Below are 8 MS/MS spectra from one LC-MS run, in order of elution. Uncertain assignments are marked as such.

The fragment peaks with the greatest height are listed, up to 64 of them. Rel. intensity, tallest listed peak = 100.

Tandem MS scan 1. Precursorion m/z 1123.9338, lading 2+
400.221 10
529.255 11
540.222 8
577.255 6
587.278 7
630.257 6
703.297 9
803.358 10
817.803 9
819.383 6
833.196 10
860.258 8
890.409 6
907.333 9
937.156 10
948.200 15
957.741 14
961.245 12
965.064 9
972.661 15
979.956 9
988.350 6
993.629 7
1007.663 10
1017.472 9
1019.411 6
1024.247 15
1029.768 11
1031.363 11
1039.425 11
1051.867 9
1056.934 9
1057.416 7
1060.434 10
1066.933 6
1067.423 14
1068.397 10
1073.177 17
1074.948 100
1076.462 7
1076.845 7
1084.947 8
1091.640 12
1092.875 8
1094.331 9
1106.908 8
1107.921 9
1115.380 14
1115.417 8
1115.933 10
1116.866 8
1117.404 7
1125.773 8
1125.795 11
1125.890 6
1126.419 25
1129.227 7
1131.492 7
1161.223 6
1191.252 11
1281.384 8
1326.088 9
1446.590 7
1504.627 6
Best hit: KGDVEGSQSQDEGEGS[Phospho]GESER (favoured, 80%); or KGDVEGSQSQDEGEGSGES[Phospho]ER (outside chance, 10%)
The peaks do not settle the modification site.
Fragment matches for the first candidate: 400.221 -> b4, 529.255 -> b5, 577.255 -> y5, 703.297 -> y7-H3PO4, 1031.363 -> y19^2, 1074.948 -> parent-H3PO4^2, 1115.417 -> parent-NH3^2, 1131.492 -> b11, 1446.590 -> b14

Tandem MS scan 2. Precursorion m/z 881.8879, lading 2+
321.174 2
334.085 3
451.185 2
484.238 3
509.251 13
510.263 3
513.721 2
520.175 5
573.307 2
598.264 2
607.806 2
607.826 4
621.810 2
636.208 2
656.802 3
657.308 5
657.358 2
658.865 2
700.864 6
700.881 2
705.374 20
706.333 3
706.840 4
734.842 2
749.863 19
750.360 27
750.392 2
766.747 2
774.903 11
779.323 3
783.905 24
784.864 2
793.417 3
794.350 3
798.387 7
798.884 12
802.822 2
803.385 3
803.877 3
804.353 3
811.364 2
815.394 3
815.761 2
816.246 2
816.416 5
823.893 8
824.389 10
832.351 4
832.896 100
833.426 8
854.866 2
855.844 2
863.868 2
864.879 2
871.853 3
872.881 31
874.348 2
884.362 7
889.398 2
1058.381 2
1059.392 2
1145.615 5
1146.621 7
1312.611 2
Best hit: S[Phospho]PSVS[Phospho]PSKQPVSTSSK (secure, 99%)
Fragment matches: 321.174 -> y3, 334.085 -> b3-H2O, 509.251 -> y5, 520.175 -> b5-H3PO4, 573.307 -> y11^2, 607.826 -> y12-H3PO4^2, 656.802 -> y12^2, 657.358 -> y13-H3PO4^2, 700.881 -> y14-H3PO4^2, 705.374 -> y7, 706.333 -> y13^2, 706.840 -> y13^2 iso1, 749.863 -> y14^2, 750.360 -> y14^2 iso1, 798.387 -> y15^2, 798.884 -> y15^2 iso1, 816.416 -> y8-NH3, 832.351 -> b8-H3PO4, 832.896 -> parent-H3PO4^2, 833.426 -> y8, 872.881 -> parent-H2O^2, 1058.381 -> b9, 1059.392 -> b9 iso1, 1145.615 -> y11, 1146.621 -> y11 iso1, 1312.611 -> y12

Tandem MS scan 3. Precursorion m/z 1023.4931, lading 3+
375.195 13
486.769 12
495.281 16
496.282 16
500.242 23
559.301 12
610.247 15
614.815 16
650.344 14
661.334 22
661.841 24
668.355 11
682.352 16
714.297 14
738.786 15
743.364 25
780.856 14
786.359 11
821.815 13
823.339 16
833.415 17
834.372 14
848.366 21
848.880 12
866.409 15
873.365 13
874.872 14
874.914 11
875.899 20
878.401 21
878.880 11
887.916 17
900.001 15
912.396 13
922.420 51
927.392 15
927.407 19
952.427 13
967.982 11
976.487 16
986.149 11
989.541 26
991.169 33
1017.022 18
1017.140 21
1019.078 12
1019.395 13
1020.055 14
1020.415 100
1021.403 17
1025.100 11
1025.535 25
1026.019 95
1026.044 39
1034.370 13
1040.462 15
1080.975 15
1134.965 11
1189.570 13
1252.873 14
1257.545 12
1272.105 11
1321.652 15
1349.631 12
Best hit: GSGVAQS[Phospho]PQQPPPQQQQQQPPQQPTPPK (uncertain, 60%); or other (uncertain, 40%)
Fragment matches: 486.769 -> y9-NH3^2, 495.281 -> y9^2, 500.242 -> b6, 559.301 -> y10^2, 614.815 -> y11-NH3^2, 650.344 -> y6-NH3, 922.420 -> b10-H3PO4, 967.982 -> y17-NH3^2, 976.487 -> y17^2, 989.541 -> y9, 1020.415 -> b10

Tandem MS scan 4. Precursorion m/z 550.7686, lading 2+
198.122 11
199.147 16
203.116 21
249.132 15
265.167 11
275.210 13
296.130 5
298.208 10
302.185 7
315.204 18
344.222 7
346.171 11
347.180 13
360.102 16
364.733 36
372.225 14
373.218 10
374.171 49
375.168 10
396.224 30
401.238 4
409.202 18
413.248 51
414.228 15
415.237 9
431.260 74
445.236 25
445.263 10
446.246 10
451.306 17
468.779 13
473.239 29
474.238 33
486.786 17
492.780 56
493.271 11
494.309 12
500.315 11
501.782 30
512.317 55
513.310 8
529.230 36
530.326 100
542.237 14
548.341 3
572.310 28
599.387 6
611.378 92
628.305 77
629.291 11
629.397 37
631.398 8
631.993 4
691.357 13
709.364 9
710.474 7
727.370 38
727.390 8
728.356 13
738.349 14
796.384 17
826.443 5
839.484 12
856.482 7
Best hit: [Gln->pyro-Glu]-QYVVVSS[Phospho]KK (probable, 95%)
Fragment matches: 275.210 -> y2, 315.204 -> y6-H3PO4^2, 344.222 -> y3-H3PO4, 346.171 -> a3, 364.733 -> y7-H3PO4^2, 374.171 -> b3, 431.260 -> y4-H3PO4, 473.239 -> b4, 501.782 -> parent-H3PO4^2, 529.230 -> y4, 530.326 -> y5-H3PO4, 572.310 -> b5, 628.305 -> y5, 629.397 -> y6-H3PO4, 709.364 -> y6-H2O, 727.370 -> y6, 728.356 -> b7-H3PO4, 826.443 -> y7

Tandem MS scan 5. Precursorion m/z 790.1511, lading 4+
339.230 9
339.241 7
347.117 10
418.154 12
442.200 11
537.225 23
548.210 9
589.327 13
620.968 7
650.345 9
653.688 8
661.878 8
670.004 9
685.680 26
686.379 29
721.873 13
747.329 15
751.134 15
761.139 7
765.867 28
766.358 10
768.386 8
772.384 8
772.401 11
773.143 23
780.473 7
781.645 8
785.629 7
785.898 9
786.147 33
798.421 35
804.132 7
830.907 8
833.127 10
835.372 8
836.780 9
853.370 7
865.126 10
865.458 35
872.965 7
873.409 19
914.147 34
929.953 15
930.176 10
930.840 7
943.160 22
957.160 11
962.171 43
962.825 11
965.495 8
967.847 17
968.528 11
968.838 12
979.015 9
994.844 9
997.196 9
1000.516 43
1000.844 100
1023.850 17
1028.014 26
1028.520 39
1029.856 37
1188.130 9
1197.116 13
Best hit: ASDGSFSLPLKPVISQPIHDSKS[Phospho]PGASNLK (probable, 85%); or other (outside chance, 15%)
Fragment matches: 347.117 -> internal-SDGS, 418.154 -> b5, 589.327 -> y6, 650.345 -> b13^2, 685.680 -> y19^3, 686.379 -> y7, 721.873 -> y27^4, 747.329 -> b8-H2O, 765.867 -> y14^2, 785.898 -> parent-NH3^4, 786.147 -> parent-NH3^4 iso1, 798.421 -> y22^3, 835.372 -> y8-H2O, 853.370 -> y8, 865.126 -> y24^3, 873.409 -> y16^2, 914.147 -> y25^3, 929.953 -> y17^2, 943.160 -> y26^3, 962.171 -> y27^3, 979.015 -> b19-H2O^2, 1000.516 -> y28^3, 1000.844 -> y28^3 iso1, 1028.014 -> y19^2, 1028.520 -> y19^2 iso1, 1188.130 -> y22-H2O^2, 1197.116 -> y22^2

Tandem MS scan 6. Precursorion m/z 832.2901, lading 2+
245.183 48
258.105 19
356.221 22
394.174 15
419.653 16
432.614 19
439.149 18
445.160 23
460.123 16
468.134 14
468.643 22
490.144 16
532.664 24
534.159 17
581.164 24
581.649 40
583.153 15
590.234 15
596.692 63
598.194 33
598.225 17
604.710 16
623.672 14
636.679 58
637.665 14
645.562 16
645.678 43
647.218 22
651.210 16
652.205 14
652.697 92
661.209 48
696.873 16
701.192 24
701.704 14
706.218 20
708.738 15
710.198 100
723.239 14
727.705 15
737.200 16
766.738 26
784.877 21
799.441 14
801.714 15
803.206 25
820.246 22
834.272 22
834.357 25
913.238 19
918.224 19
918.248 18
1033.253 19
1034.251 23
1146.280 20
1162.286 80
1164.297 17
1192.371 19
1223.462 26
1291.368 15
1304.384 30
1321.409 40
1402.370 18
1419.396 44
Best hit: QGPS[Phospho]GS[Phospho]EDDEQELL (probable, 90%)
Fragment matches: 245.183 -> y2, 356.221 -> y3-H2O, 803.206 -> b7, 820.246 -> b8-H3PO4, 918.224 -> b8, 1033.253 -> b9, 1034.251 -> b9 iso1, 1162.286 -> b10, 1192.371 -> b11-H3PO4, 1321.409 -> b12-H3PO4, 1402.370 -> b12-NH3, 1419.396 -> b12

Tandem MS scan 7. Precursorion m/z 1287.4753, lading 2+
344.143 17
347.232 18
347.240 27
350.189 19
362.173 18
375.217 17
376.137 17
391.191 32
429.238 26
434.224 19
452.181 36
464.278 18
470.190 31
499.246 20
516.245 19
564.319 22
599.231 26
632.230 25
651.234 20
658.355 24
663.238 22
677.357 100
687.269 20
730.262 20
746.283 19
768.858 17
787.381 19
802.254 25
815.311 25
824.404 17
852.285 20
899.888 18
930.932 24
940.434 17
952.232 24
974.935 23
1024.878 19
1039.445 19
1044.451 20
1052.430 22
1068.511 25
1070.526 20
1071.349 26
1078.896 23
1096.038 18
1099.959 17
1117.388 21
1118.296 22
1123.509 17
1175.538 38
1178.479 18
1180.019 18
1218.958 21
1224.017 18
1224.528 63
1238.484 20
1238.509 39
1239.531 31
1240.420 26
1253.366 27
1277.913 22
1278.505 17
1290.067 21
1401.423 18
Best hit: GVDFESS[Phospho]EDDDDDPFM[Oxidation]NTSSLR (outside chance, 30%); or GVDFES[Phospho]SEDDDDDPFM[Oxidation]NTSSLR (outside chance, 30%); or other (uncertain, 40%)
The peaks do not settle the modification site.
Fragment matches for the first candidate: 677.357 -> y6, 802.254 -> b7, 824.404 -> y7, 1068.511 -> y9, 1238.484 -> parent-H3PO4^2

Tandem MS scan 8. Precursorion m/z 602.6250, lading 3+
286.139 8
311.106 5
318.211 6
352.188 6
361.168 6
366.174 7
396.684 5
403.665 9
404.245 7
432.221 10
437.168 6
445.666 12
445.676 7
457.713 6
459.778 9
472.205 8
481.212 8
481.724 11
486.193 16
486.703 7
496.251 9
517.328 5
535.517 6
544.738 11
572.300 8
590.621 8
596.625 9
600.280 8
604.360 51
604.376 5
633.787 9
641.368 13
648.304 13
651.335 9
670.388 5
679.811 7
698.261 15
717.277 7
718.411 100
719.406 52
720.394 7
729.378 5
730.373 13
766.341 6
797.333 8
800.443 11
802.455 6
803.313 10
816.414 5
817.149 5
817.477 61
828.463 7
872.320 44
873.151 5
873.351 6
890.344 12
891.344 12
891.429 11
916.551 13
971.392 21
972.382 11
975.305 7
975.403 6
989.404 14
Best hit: SSPHGS[Phospho]LGSVVNSLSGLK (favoured, 65%); or SS[Phospho]PHGSLGSVVNSLSGLK (outside chance, 25%); or S[Phospho]SPHGSLGSVVNSLSGLK (outside chance, 5%)
The peaks do not settle the modification site.
Fragment matches for the first candidate: 396.684 -> b9-H3PO4^2, 404.245 -> y4, 445.676 -> b9^2, 517.328 -> y5, 544.738 -> b11^2, 596.625 -> parent-H2O^3, 604.360 -> y6, 648.304 -> b7-H3PO4, 718.411 -> y7, 800.443 -> y8-NH3, 803.313 -> b8, 816.414 -> y16^2, 817.477 -> y8, 872.320 -> b9-H2O, 890.344 -> b9, 891.344 -> b9 iso1, 891.429 -> b10-H3PO4, 916.551 -> y9, 971.392 -> b10-H2O, 989.404 -> b10

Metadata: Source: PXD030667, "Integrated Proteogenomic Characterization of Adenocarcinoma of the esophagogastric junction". The sample originates from Homo sapiens. Proteogenomic study of adenocarcinoma of the esophagogastric junction (AEG), profiling the proteome and phosphoproteome of tumor tissues and paired normal adjacent tissues from 103 untreated patients. Tumor versus normal differences and proteomic subtypes of tumors were examined. Tissue ground in liquid nitrogen, Triton X-100 lysis, TCA precipitation, trypsin digestion; IMAC phosphopeptide enrichment for phosphoproteome; nanoElute nanoLC on 25 cm C18 column, timsTOF Pro in PASEF mode. Digestion of the proteins employed trypsin.